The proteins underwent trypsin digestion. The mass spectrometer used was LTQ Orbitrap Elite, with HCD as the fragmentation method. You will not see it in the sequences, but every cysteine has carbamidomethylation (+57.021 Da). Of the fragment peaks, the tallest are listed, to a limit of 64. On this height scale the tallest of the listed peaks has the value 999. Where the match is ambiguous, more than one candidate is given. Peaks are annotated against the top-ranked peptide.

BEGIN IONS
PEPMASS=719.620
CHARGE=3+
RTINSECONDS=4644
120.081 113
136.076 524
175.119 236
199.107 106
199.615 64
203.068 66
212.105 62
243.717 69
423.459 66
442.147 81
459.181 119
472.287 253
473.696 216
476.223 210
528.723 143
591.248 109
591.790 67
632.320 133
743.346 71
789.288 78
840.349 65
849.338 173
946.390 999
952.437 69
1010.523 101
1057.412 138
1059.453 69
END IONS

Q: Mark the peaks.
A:
| m/z | ion |
|---|---|
| 175.119 | y1 |
| 476.223 | y3 |
| 591.248 | y4 |
| 849.338 | y6 |
| 946.390 | y7 |
| 473.696 | y7++ |
| 203.068 | b2 |
| 459.181 | b4 |
| 789.288 | b7 |
| 1057.412 | y8-NH3 |
| 528.723 | y8-H2O++ |
| 136.076 | imm Y |

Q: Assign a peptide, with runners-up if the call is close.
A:
1. DSQQTNDYMQPEEDWDR: near certain

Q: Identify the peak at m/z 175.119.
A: At m/z 175.119: y1, corresponding to the last residue (R), charge 1+.

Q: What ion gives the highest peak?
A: For m/z 946.390, the assignment is y7: the last 7 residues (PEEDWDR), charge 1+.

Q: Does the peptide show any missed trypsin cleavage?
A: Zero missed sites.